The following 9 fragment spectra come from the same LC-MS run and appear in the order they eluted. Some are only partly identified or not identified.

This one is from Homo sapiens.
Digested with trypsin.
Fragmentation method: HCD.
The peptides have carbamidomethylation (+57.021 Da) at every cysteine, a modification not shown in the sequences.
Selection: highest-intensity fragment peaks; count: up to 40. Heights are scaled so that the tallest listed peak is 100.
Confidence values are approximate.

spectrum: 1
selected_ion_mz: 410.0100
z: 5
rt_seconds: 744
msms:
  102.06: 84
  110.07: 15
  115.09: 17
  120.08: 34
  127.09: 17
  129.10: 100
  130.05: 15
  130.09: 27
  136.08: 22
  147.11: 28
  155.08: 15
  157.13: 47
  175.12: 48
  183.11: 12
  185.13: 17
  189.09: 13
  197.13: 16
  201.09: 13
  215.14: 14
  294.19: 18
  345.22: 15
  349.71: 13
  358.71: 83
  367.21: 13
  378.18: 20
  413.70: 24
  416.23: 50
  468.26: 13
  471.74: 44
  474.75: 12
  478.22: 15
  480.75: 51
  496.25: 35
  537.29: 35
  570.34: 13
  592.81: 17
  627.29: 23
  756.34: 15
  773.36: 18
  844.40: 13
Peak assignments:
175.12 → y1
294.19 → y4++
358.71 → y5++
416.23 → y6++
480.75 → y7++
537.29 → y8++
773.36 → b6
844.40 → b7
349.71 → y5-H2O++
471.74 → y7-H2O++
592.81 → y9-H2O++
367.21 → b3-NH3
496.25 → b4-NH3
627.29 → b5-NH3
756.34 → b6-NH3
378.18 → b6-H2O++
413.70 → b7-H2O++
478.22 → b8-H2O++
201.09 → int EA
102.06 → imm. E
Proposed sequence: QVREMEAELEDERKQR (prob. 0.90)
Formula: C82H140N28O31S
Theoretical neutral mass: 2044.9960 Da
Matched intensity: 58%
Cleavages seen: 8 of 15

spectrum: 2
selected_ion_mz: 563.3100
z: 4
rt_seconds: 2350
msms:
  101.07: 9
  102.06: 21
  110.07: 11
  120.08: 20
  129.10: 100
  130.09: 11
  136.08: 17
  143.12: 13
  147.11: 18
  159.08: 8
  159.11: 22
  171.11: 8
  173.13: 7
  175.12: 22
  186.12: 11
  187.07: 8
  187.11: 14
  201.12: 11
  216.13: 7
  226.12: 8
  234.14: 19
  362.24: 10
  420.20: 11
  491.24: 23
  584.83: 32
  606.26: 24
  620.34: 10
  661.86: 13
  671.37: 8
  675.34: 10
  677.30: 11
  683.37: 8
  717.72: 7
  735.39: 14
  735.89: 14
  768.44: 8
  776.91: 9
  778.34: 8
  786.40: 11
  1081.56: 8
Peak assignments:
147.11 → y1
234.14 → y2
362.24 → y3
1081.56 → y9
683.37 → y12++
717.72 → y20+++
187.11 → b2
671.37 → b7
129.10 → y1-H2O
130.09 → y1-NH3
226.12 → b3-H2O
159.11 → a2
216.13 → a3
101.07 → imm. Q
102.06 → imm. E
120.08 → imm. F
Proposed sequence: VSGLGEKVDVGKDQEFTVKSK (prob. 0.90)
Formula: C98H164N26O34
Theoretical neutral mass: 2249.1903 Da
Matched intensity: 48%
Cleavages seen: 8 of 20

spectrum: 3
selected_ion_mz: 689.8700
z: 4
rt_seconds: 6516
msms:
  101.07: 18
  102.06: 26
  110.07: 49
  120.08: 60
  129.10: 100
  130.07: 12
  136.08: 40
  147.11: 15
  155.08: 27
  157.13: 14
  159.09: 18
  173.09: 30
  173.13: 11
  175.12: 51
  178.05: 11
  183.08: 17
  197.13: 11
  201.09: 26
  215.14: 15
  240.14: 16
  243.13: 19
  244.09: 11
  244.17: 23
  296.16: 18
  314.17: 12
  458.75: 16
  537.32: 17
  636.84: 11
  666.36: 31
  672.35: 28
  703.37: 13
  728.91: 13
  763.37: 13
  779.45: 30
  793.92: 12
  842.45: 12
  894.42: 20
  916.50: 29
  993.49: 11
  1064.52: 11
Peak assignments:
175.12 → y1
537.32 → y4
666.36 → y5
779.45 → y6
916.50 → y7
458.75 → y7++
636.84 → y10++
728.91 → y12++
201.09 → b2
314.17 → b3
183.08 → b2-H2O
296.16 → b3-H2O
102.06 → a1
173.09 → a2
215.14 → int LE-CO
243.13 → int LE
244.09 → int DQ
101.07 → imm. Q
110.07 → imm. H
136.08 → imm. Y
Proposed sequence: EALEKTEKQLEAIDQLHLEYAKR as its M+1 isotope (prob. 0.80); or EALEKTEKQ[+0.9840]LEAIDQLHLEYAKR (prob. 0.05)

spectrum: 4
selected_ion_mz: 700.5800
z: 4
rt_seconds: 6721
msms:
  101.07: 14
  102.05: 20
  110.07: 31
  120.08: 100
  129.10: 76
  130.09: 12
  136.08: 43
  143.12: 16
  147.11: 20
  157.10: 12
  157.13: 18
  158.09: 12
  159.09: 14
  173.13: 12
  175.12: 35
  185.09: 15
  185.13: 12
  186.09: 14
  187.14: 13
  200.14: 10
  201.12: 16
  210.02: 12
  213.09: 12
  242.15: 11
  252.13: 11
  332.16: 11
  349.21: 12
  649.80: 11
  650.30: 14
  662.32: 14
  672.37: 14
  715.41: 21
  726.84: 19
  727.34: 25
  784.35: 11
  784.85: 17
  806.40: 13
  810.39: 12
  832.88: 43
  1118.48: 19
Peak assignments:
175.12 → y1
662.32 → y10++
726.84 → y11++
784.35 → y12++
832.88 → y13++
185.09 → b2
332.16 → b3
672.37 → b6
158.09 → y1-NH3
650.30 → y5-NH3
157.10 → a2
213.09 → int PD
242.15 → int LQ
101.07 → imm. Q
102.05 → imm. E
110.07 → imm. H
120.08 → imm. F
136.08 → imm. Y
727.34 → y11++ 13C
784.85 → y12++ 13C
Proposed sequence: SPFLQVFN[+0.9840]NSPDESSYYRHHFAR (prob. 0.35); or SPFLQVFNN[+0.9840]SPDESSYYRHHFAR (prob. 0.30); or SPFLQVFNNSPDESSYYRHHFAR as its M+1 isotope (prob. 0.15); or SPFLQ[+0.9840]VFNNSPDESSYYRHHFAR (prob. 0.10)

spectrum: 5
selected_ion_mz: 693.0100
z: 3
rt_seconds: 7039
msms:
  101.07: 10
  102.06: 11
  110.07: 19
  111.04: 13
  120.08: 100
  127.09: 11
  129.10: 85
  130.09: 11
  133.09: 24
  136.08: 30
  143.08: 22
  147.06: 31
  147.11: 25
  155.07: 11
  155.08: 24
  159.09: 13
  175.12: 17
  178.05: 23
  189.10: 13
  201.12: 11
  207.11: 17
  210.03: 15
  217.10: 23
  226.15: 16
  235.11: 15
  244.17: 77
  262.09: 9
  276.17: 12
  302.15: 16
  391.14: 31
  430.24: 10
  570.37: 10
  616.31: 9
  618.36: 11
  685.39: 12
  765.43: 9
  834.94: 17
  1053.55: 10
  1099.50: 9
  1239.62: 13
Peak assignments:
147.11 → y1
244.17 → y2
570.37 → y5
685.39 → y6
1053.55 → y10
1239.62 → y12
834.94 → y16++
129.10 → y1-H2O
130.09 → y1-NH3
226.15 → y2-H2O
391.14 → b3-H2O
302.15 → int PGF
430.24 → int PGFK
616.31 → int PGFKGE
102.06 → imm. E
120.08 → imm. F
Proposed sequence: [+43.0058]-FSMPGFKGEGPDVDVNLPK (prob. 0.90)
Formula: C93H141N23O29S
Theoretical neutral mass: 2075.9986 Da
Matched intensity: 54%
Cleavages seen: 7 of 18

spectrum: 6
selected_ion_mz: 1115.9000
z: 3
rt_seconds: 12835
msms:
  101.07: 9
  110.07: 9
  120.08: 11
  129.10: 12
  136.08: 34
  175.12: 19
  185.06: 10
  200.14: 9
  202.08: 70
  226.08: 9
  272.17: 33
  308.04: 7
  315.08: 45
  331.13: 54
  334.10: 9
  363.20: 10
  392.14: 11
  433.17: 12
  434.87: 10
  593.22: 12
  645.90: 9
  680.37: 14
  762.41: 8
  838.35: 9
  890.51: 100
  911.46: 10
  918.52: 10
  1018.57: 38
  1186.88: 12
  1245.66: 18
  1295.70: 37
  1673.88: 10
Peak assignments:
175.12 → y1
363.20 → y3
680.37 → y6
890.51 → y8
1018.57 → y9
1295.70 → y24++
202.08 → b2
331.13 → b3
593.22 → b5
185.06 → b2-NH3
392.14 → int EFD
101.07 → imm. Q
110.07 → imm. H
120.08 → imm. F
136.08 → imm. Y
Proposed sequence: SNEFDYPSVGQLAHKLAENNIQPIFAVTSR (prob. 0.90)
Formula: C149H229N41O47
Theoretical neutral mass: 3344.6790 Da
Matched intensity: 65%
Cleavages seen: 9 of 29

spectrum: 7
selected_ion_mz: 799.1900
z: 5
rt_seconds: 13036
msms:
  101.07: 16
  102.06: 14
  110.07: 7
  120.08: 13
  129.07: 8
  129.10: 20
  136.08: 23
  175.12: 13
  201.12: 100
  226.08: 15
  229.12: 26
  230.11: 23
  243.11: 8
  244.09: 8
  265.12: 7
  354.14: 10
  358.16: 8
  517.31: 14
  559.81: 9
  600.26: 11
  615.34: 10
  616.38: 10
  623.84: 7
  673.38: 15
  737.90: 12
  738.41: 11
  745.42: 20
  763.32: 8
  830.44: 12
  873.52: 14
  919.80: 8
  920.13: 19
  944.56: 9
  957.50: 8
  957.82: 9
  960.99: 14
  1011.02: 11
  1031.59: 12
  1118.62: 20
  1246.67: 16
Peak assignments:
175.12 → y1
517.31 → y4
616.38 → y5
745.42 → y6
873.52 → y7
944.56 → y8
1031.59 → y9
1118.62 → y10
559.81 → y10++
1246.67 → y11
623.84 → y11++
673.38 → y12++
737.90 → y13++
830.44 → y15++
960.99 → y18++
919.80 → y25+++
229.12 → b2
358.16 → b3
600.26 → b5
763.32 → b6
615.34 → y11-NH3++
201.12 → a2
226.08 → int EN-H2O
230.11 → int TQ
243.11 → int NQ
244.09 → int EN
101.07 → imm. Q
102.06 → imm. E
110.07 → imm. H
136.08 → imm. Y
920.13 → y25+++ 13C
Proposed sequence: DIENQYETQITQIEHEVSSSGQEVQSSAKEVTQLR as its M+1 isotope (prob. 0.85); or other (prob. 0.15)
Formula: C166H268N48O66
Theoretical neutral mass: 3989.9090 Da
Matched intensity: 84%
Cleavages seen: 18 of 34

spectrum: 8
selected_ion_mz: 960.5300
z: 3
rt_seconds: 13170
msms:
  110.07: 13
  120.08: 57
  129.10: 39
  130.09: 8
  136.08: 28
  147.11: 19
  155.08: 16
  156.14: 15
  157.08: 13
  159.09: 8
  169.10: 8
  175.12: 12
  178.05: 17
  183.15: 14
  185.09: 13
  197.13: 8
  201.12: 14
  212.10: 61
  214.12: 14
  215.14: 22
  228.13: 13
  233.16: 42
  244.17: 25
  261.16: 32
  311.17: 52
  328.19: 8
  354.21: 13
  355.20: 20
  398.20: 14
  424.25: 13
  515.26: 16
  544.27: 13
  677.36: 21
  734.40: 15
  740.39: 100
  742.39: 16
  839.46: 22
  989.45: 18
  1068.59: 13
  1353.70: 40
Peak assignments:
147.11 → y1
244.17 → y2
544.27 → y5
740.39 → y7
839.46 → y8
1068.59 → y10
1353.70 → y13
677.36 → y13++
261.16 → b2
129.10 → y1-H2O
130.09 → y1-NH3
354.21 → y3-H2O
355.20 → y3-NH3
233.16 → a2
155.08 → int PG
185.09 → int SP
197.13 → int VP
212.10 → int PN
214.12 → int NV
215.14 → int LT
228.13 → int NL
311.17 → int PNV
328.19 → int LVD
398.20 → int SPNV
515.26 → int PGMTK
120.08 → imm. F
Proposed sequence: IFSPNVVNLTLVDLPGMTKVPVGDQPK as its M+1 isotope (prob. 0.80); or other (prob. 0.20)

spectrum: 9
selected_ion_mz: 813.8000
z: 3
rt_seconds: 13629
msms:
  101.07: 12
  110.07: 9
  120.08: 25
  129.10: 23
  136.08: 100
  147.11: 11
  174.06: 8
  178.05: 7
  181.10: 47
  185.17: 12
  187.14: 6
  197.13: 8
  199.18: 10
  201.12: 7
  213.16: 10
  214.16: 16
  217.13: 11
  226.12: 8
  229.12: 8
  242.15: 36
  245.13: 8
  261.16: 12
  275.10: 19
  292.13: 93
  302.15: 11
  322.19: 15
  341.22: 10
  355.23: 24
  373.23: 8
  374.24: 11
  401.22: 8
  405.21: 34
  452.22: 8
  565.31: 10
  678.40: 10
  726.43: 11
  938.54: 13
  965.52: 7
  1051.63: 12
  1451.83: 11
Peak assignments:
147.11 → y1
261.16 → y2
374.24 → y3
938.54 → y8
1051.63 → y9
1451.83 → y13
726.43 → y13++
292.13 → b2
405.21 → b3
129.10 → y1-H2O
275.10 → b2-NH3
185.17 → int LV-CO
201.12 → int IS
213.16 → int LV
214.16 → int QL-CO
217.13 → int PF-CO
229.12 → int VE
242.15 → int QL
245.13 → int PF
302.15 → int PFG
341.22 → int QLV
355.23 → int QLL
401.22 → int PFGV
101.07 → imm. Q
110.07 → imm. H
120.08 → imm. F
136.08 → imm. Y
Proposed sequence: YQLLQLVEPFGVISNHLILNK as its M+1 isotope (prob. 0.90)
Formula: C115H184N28O30
Theoretical neutral mass: 2437.3733 Da
Matched intensity: 79%
Cleavages seen: 8 of 20